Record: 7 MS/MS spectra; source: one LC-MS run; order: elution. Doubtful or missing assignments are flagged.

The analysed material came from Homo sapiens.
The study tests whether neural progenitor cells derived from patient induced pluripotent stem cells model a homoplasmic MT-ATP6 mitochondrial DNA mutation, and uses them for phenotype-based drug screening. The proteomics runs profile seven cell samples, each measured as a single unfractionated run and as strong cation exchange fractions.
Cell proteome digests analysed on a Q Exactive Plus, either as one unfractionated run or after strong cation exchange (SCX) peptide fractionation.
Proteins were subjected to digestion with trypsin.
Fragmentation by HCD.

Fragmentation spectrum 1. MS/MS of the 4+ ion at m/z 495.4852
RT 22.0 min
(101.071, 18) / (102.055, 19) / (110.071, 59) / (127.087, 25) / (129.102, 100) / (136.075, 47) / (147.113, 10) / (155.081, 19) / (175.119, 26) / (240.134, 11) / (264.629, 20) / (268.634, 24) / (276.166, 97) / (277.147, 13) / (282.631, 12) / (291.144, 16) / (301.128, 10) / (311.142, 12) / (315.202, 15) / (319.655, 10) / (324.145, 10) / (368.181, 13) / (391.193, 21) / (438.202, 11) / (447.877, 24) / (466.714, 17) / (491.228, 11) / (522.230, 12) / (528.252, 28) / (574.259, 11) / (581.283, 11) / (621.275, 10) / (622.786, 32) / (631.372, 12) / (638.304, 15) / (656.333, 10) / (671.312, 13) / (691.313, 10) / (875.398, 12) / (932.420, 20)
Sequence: KEWHGPPSQGPSYHDTR
Posterior probability: 99%
Annotation:
(101.071, 18) = imm. Q / (102.055, 19) = imm. E / (110.071, 59) = imm. H / (127.087, 25) = int. GP-CO / (129.102, 100) = ? / (136.075, 47) = imm. Y / (147.113, 10) = ? / (155.081, 19) = int. GP / (175.119, 26) = y(1)+ / (240.134, 11) = b(2)-H2O+ / (264.629, 20) = y(4)++ / (268.634, 24) = ? / (276.166, 97) = y(2)+ / (277.147, 13) = ? / (282.631, 12) = b(4)-NH3++ / (291.144, 16) = b(4)++ / (301.128, 10) = int. YH / (311.142, 12) = b(5)-NH3++ / (315.202, 15) = ? / (319.655, 10) = b(5)++ / (324.145, 10) = int. WH / (368.181, 13) = b(6)++ / (391.193, 21) = y(3)+ / (438.202, 11) = y(7)++ / (447.877, 24) = y(12)+++ / (466.714, 17) = y(8)++ / (491.228, 11) = p-NH3++++ / (522.230, 12) = y(9)-NH3++ / (528.252, 28) = y(4)+ / (574.259, 11) = y(10)++ / (581.283, 11) = b(4)+ / (621.275, 10) = b(5)-NH3+ / (622.786, 32) = y(11)++ / (631.372, 12) = ? / (638.304, 15) = b(5)+ / (656.333, 10) = ? / (671.312, 13) = y(12)++ / (691.313, 10) = y(5)+ / (875.398, 12) = y(7)+ / (932.420, 20) = y(8)+

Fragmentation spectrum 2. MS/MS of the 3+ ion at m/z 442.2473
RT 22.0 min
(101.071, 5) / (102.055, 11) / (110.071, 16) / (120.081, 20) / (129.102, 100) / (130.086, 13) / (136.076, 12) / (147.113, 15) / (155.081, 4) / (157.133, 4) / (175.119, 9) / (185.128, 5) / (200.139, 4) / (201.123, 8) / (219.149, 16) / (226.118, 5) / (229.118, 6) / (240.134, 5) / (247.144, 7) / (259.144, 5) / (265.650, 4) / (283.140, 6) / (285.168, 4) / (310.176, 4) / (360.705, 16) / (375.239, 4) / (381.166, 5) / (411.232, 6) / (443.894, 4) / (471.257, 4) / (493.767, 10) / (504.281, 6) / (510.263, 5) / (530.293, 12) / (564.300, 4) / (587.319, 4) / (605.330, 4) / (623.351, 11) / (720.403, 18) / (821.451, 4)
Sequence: KFVETPGQKYK
Posterior probability: 99%
Annotation:
(101.071, 5) = imm. Q / (102.055, 11) = imm. E / (110.071, 16) = ? / (120.081, 20) = imm. F / (129.102, 100) = y(1)-H2O+ / (130.086, 13) = y(1)-NH3+ / (136.076, 12) = imm. Y / (147.113, 15) = y(1)+ / (155.081, 4) = ? / (157.133, 4) = ? / (175.119, 9) = ? / (185.128, 5) = ? / (200.139, 4) = ? / (201.123, 8) = ? / (219.149, 16) = ? / (226.118, 5) = ? / (229.118, 6) = ? / (240.134, 5) = ? / (247.144, 7) = ? / (259.144, 5) = b(2)-NH3+ / (265.650, 4) = ? / (283.140, 6) = int. PGQ / (285.168, 4) = ? / (310.176, 4) = y(2)+ / (360.705, 16) = y(6)++ / (375.239, 4) = b(3)+ / (381.166, 5) = ? / (411.232, 6) = y(7)++ / (443.894, 4) = ? / (471.257, 4) = ? / (493.767, 10) = ? / (504.281, 6) = b(4)+ / (510.263, 5) = ? / (530.293, 12) = ? / (564.300, 4) = ? / (587.319, 4) = b(5)-H2O+ / (605.330, 4) = b(5)+ / (623.351, 11) = y(5)+ / (720.403, 18) = y(6)+ / (821.451, 4) = y(7)+

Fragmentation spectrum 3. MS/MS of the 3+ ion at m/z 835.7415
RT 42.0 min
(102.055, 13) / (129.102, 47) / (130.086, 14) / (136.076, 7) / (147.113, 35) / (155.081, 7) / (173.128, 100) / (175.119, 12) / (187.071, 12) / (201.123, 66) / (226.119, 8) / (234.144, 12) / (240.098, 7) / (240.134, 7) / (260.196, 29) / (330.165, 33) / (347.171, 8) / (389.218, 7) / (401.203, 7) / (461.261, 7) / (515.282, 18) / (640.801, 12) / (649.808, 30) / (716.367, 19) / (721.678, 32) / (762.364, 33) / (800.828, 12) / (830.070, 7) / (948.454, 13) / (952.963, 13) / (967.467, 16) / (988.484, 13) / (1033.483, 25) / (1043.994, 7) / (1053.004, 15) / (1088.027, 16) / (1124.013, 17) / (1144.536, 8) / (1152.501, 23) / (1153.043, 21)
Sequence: SLEAQADKYSTKEDKYEEEIK isolated at M+1
Posterior probability: 90%
Annotation:
(102.055, 13) = imm. E / (129.102, 47) = y(1)-H2O+ / (130.086, 14) = y(1)-NH3+ / (136.076, 7) = imm. Y / (147.113, 35) = y(1)+ / (155.081, 7) = ? / (173.128, 100) = a(2)+ / (175.119, 12) = ? / (187.071, 12) = int. AD / (201.123, 66) = b(2)+ / (226.119, 8) = ? / (234.144, 12) = ? / (240.098, 7) = ? / (240.134, 7) = ? / (260.196, 29) = y(2)+ / (330.165, 33) = b(3)+ / (347.171, 8) = ? / (389.218, 7) = ? / (401.203, 7) = b(4)+ / (461.261, 7) = ? / (515.282, 18) = ? / (640.801, 12) = ? / (649.808, 30) = ? / (716.367, 19) = ? / (721.678, 32) = ? / (762.364, 33) = ? / (800.828, 12) = ? / (830.070, 7) = ? / (948.454, 13) = ? / (952.963, 13) = y(15)++ / (967.467, 16) = ? / (988.484, 13) = y(16)++ / (1033.483, 25) = ? / (1043.994, 7) = y(17)-NH3++ / (1053.004, 15) = ? / (1088.027, 16) = y(18)++ / (1124.013, 17) = ? / (1144.536, 8) = ? / (1152.501, 23) = ? / (1153.043, 21) = ?

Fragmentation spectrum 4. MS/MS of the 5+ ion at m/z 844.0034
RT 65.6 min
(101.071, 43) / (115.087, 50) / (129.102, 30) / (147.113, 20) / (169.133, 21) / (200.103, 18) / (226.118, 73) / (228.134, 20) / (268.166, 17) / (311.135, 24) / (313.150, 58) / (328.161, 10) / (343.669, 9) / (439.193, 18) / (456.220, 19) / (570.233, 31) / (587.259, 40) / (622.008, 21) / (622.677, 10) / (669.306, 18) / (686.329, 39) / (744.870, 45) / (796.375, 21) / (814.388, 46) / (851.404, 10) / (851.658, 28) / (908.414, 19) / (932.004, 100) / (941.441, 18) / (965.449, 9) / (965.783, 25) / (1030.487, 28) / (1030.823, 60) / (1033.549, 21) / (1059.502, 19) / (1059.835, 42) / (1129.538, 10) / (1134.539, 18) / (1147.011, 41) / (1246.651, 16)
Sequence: QAQQMVQPQSPVAVSQSKPGC(+57.02)YDNGKHYQINQQWER isolated at M+1
Posterior probability: 70%
Close rivals: QAQQMVQPQSPVAVSQ(+0.98)SKPGC(+57.02)YDNGKHYQINQQWER (5%); QAQQMVQPQ(+0.98)SPVAVSQSKPGC(+57.02)YDNGKHYQINQQWER (5%); QAQQMVQPQSPVAVSQSKPGC(+57.02)YDN(+0.98)GKHYQINQQWER (5%); anything else (15%)
Annotation (first sequence):
(101.071, 43) = a(1)+ / (115.087, 50) = ? / (129.102, 30) = ? / (147.113, 20) = ? / (169.133, 21) = ? / (200.103, 18) = b(2)+ / (226.118, 73) = int. QP / (228.134, 20) = int. VQ / (268.166, 17) = int. PVA / (311.135, 24) = b(3)-NH3+ / (313.150, 58) = int. PQS / (328.161, 10) = b(3)+ / (343.669, 9) = ? / (439.193, 18) = b(4)-NH3+ / (456.220, 19) = b(4)+ / (570.233, 31) = b(5)-NH3+ / (587.259, 40) = b(5)+ / (622.008, 21) = ? / (622.677, 10) = ? / (669.306, 18) = b(6)-NH3+ / (686.329, 39) = b(6)+ / (744.870, 45) = ? / (796.375, 21) = b(7)-H2O+ / (814.388, 46) = b(7)+ / (851.404, 10) = ? / (851.658, 28) = ? / (908.414, 19) = ? / (932.004, 100) = ? / (941.441, 18) = y(23)+++ / (965.449, 9) = ? / (965.783, 25) = ? / (1030.487, 28) = y(26)+++ / (1030.823, 60) = y(26)+++ isotope / (1033.549, 21) = ? / (1059.502, 19) = y(27)+++ / (1059.835, 42) = y(27)+++ isotope / (1129.538, 10) = ? / (1134.539, 18) = y(29)+++ / (1147.011, 41) = y(18)++ / (1246.651, 16) = ?

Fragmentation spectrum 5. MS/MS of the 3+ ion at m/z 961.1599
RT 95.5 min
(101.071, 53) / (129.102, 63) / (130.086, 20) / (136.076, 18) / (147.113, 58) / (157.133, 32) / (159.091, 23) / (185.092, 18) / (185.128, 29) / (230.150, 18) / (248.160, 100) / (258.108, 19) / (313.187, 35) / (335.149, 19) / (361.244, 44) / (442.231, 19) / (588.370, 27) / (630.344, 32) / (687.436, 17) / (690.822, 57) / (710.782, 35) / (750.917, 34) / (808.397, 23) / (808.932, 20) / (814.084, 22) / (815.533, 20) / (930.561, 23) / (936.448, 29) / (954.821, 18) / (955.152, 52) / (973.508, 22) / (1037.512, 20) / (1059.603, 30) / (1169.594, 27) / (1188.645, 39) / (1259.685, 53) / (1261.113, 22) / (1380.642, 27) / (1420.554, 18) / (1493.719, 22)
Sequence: ALQETHQQTLDDLQAEEDKVNILTK isolated at M+1
Posterior probability: 90%
Annotation:
(101.071, 53) = imm. Q / (129.102, 63) = y(1)-H2O+ / (130.086, 20) = y(1)-NH3+ / (136.076, 18) = ? / (147.113, 58) = y(1)+ / (157.133, 32) = a(2)+ / (159.091, 23) = ? / (185.092, 18) = ? / (185.128, 29) = b(2)+ / (230.150, 18) = y(2)-H2O+ / (248.160, 100) = y(2)+ / (258.108, 19) = int. QE / (313.187, 35) = b(3)+ / (335.149, 19) = ? / (361.244, 44) = y(3)+ / (442.231, 19) = b(4)+ / (588.370, 27) = y(5)+ / (630.344, 32) = y(11)++ / (687.436, 17) = y(6)+ / (690.822, 57) = b(12)++ / (710.782, 35) = ? / (750.917, 34) = y(13)++ / (808.397, 23) = b(7)+ / (808.932, 20) = ? / (814.084, 22) = ? / (815.533, 20) = y(7)+ / (930.561, 23) = y(8)+ / (936.448, 29) = b(8)+ / (954.821, 18) = p-H2O+++ / (955.152, 52) = p-NH3+++ / (973.508, 22) = ? / (1037.512, 20) = ? / (1059.603, 30) = y(9)+ / (1169.594, 27) = y(20)++ / (1188.645, 39) = y(10)+ / (1259.685, 53) = y(11)+ / (1261.113, 22) = ? / (1380.642, 27) = b(12)+ / (1420.554, 18) = ? / (1493.719, 22) = b(13)+

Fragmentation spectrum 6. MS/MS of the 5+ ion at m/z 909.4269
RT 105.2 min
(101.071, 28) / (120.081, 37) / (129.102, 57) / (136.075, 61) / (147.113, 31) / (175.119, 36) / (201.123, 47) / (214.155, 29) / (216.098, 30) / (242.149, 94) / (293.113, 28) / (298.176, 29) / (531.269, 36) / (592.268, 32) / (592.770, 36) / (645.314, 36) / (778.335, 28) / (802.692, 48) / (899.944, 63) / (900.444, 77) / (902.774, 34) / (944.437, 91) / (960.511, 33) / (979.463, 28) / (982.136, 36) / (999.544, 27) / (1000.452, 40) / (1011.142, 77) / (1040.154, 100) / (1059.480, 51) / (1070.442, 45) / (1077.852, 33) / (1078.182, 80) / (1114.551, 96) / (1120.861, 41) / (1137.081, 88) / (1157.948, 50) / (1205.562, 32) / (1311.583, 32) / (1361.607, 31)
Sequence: TNGDNYLYEIQLSSITSSRN(+0.98)PAC(+57.02)SGANIC(+57.02)QVKPNDQHFSR
Posterior probability: 45%
Close rivals: TNGDNYLYEIQLSSITSSRNPAC(+57.02)SGANIC(+57.02)QVKPNDQHFSR isolated at M+1 (10%); anything else (45%)
Annotation (first sequence):
(101.071, 28) = imm. Q / (120.081, 37) = imm. F / (129.102, 57) = ? / (136.075, 61) = imm. Y / (147.113, 31) = ? / (175.119, 36) = y(1)+ / (201.123, 47) = ? / (214.155, 29) = ? / (216.098, 30) = b(2)+ / (242.149, 94) = ? / (293.113, 28) = ? / (298.176, 29) = ? / (531.269, 36) = ? / (592.268, 32) = ? / (592.770, 36) = ? / (645.314, 36) = ? / (778.335, 28) = b(7)+ / (802.692, 48) = ? / (899.944, 63) = ? / (900.444, 77) = ? / (902.774, 34) = ? / (944.437, 91) = ? / (960.511, 33) = ? / (979.463, 28) = y(17)++ / (982.136, 36) = ? / (999.544, 27) = ? / (1000.452, 40) = y(8)+ / (1011.142, 77) = ? / (1040.154, 100) = ? / (1059.480, 51) = y(18)++ / (1070.442, 45) = b(9)+ / (1077.852, 33) = ? / (1078.182, 80) = y(29)+++ / (1114.551, 96) = ? / (1120.861, 41) = y(30)+++ / (1137.081, 88) = ? / (1157.948, 50) = ? / (1205.562, 32) = ? / (1311.583, 32) = b(11)+ / (1361.607, 31) = ?

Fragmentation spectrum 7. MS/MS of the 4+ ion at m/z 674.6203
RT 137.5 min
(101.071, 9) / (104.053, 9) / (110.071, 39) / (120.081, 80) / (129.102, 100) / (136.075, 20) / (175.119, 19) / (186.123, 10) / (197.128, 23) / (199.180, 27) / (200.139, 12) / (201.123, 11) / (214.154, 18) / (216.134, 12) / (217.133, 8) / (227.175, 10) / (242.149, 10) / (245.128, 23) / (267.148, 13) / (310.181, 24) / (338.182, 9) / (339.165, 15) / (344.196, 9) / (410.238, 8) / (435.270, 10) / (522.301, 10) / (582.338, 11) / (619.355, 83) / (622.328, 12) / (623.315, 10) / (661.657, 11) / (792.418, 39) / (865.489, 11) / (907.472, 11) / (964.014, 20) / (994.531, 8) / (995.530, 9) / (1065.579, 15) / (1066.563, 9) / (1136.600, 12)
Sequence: KLN(+0.98)VNAKPFVPNVHAAEFVPSFLR
Posterior probability: 45%
Close rivals: KLNVN(+0.98)AKPFVPNVHAAEFVPSFLR (40%); anything else (15%)
Annotation (first sequence):
(101.071, 9) = ? / (104.053, 9) = ? / (110.071, 39) = imm. H / (120.081, 80) = imm. F / (129.102, 100) = ? / (136.075, 20) = ? / (175.119, 19) = y(1)+ / (186.123, 10) = ? / (197.128, 23) = int. VP / (199.180, 27) = ? / (200.139, 12) = int. AK / (201.123, 11) = ? / (214.154, 18) = ? / (216.134, 12) = ? / (217.133, 8) = int. PF-CO / (227.175, 10) = ? / (242.149, 10) = ? / (245.128, 23) = int. PF / (267.148, 13) = ? / (310.181, 24) = y(5)++ / (338.182, 9) = ? / (339.165, 15) = ? / (344.196, 9) = int. PFV / (410.238, 8) = int. VPNV / (435.270, 10) = y(3)+ / (522.301, 10) = y(4)+ / (582.338, 11) = ? / (619.355, 83) = y(5)+ / (622.328, 12) = ? / (623.315, 10) = ? / (661.657, 11) = ? / (792.418, 39) = y(14)++ / (865.489, 11) = y(7)+ / (907.472, 11) = ? / (964.014, 20) = y(17)++ / (994.531, 8) = y(8)+ / (995.530, 9) = y(8)+ isotope / (1065.579, 15) = y(9)+ / (1066.563, 9) = ? / (1136.600, 12) = y(10)+